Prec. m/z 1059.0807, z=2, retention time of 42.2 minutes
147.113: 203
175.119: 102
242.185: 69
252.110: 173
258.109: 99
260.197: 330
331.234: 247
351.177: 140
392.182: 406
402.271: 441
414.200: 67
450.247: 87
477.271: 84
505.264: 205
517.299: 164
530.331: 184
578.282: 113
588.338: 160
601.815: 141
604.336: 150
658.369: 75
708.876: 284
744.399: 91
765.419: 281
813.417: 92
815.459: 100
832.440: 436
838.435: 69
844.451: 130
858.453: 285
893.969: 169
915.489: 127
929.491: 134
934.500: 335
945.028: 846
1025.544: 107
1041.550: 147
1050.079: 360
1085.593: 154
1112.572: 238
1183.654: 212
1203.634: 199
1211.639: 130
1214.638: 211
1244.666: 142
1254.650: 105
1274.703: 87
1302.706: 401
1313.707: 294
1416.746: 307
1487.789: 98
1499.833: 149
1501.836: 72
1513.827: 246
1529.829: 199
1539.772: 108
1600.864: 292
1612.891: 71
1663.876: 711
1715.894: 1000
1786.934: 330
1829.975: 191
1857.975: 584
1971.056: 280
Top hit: LDYLVSSRPTAVNLADAALK (almost certain)
Calculated mass: 2116.1528 Da; Intensity explained: 67%; Backbone bonds with an ion: 14 of 19; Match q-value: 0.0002; Measured neutral mass: 2116.147 Da
Assigned peaks: 147.113 (y1) | 242.185 (y2-H2O) | 258.109 (internal-ADA) | 260.197 (y2) | 331.234 (y3) | 392.182 (b3) | 402.271 (y4) | 414.200 (internal-NLAD) | 477.271 (a4) | 505.264 (b4) | 517.299 (y5) | 588.338 (y6) | 604.336 (b5) | 708.876 (b13^2+) | 765.419 (b14^2+) | 815.459 (y8) | 858.453 (b16^2+) | 893.969 (b17^2+) | 929.491 (b18^2+) | 934.500 (b8) | 945.028 (y18^2+) | 1050.079 (p-H2O^2+) | 1203.634 (b11) | 1274.703 (a12) | 1302.706 (b12) | 1416.746 (b13) | 1501.836 (a14) | 1513.827 (y15) | 1529.829 (b14) | 1600.864 (b15) | 1612.891 (y16) | 1715.894 (b16) | 1786.934 (b17) | 1829.975 (a18) | 1857.975 (b18) | 1971.056 (b19)

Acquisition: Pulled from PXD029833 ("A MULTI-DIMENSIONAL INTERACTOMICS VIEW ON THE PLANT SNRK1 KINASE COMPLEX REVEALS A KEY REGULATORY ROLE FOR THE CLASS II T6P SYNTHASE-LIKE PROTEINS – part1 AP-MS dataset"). Source organism: Arabidopsis thaliana. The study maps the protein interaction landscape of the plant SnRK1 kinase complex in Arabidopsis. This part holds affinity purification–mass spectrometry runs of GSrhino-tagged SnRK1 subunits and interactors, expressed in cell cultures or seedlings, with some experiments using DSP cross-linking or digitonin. Digestion was done with trypsin.